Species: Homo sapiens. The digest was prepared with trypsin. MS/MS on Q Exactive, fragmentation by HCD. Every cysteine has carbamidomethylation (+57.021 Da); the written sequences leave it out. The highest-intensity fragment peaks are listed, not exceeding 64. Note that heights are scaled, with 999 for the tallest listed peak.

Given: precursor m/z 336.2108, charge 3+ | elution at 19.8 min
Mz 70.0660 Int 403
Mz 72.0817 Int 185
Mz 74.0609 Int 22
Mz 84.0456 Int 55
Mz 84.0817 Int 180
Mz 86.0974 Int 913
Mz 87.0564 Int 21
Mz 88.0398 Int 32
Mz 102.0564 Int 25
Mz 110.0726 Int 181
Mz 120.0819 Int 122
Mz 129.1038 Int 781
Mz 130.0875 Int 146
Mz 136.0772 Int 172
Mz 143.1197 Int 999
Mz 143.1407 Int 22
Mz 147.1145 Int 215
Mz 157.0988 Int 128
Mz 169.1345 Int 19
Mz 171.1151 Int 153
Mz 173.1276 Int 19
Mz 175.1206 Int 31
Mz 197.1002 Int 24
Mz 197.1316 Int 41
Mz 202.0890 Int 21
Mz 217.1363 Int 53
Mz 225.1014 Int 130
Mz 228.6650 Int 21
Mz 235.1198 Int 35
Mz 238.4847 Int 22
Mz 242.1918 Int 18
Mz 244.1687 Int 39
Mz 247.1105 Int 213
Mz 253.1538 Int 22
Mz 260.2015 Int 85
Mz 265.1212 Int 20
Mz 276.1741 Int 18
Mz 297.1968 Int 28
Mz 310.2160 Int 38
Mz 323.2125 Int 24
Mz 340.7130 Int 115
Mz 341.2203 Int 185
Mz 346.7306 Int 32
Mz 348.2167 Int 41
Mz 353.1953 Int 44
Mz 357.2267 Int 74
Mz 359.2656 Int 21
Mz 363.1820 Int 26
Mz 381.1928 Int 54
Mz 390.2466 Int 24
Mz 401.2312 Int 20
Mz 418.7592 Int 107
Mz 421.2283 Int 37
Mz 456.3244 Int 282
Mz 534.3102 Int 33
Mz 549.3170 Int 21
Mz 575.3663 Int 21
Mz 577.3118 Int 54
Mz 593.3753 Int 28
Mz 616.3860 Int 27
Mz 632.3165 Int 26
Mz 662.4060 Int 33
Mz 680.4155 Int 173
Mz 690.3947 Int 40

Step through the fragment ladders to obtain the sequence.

Precursor m/z 336.2108 at 3+ works out to 1005.611 Da neutral mass.

y ladder as read from the C-terminus, with water plus a proton (19.018) as the base:
y1 147.1145: +128.0967 = K
y2 260.2015: +113.0870 = L/I
y3 359.2656: +99.0641 = V
y4 456.3244: +97.0588 = P
y5 593.3753: +137.0509 = H
y6 680.4155: +87.0402 = S
What remains between the final y ion and the whole peptide (MH+)? 326.20 = a stretch of undetermined residues

The steps fix [326.20]SHPVLK, where a mass stands for residues that they leave open. I and L are not distinguished.

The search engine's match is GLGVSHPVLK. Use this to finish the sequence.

- GLGV: calculated 326.195, observed 326.20
Its calculated mass is 1005.597 Da, and the precursor gives 1005.611.

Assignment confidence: very strong, 99%
Marked peaks: 70.0660 is imm. P | 72.0817 is imm. V | 74.0609 is y1(2+) | 84.0817 is imm. K-NH3 | 86.0974 is imm. L/I | 110.0726 is imm. H | 129.1038 is y1-H2O | 130.0875 is y1-NH3 | 143.1197 is a2 | 147.1145 is y1 | 157.0988 is int. GV | 169.1345 is int. PV-CO | 171.1151 is b2 | 197.1316 is int. PV | 225.1014 is int. SH | 228.6650 is y4(2+) | 235.1198 is int. HP | 260.2015 is y2 | 297.1968 is y5(2+) | 310.2160 is int. PVL | 340.7130 is y6(2+) | 359.2656 is y3 | 381.1928 is int. GVSH | 390.2466 is y7(2+) | 418.7592 is y8(2+) | 456.3244 is y4 | 593.3753 is y5 | 662.4060 is y6-H2O | 680.4155 is y6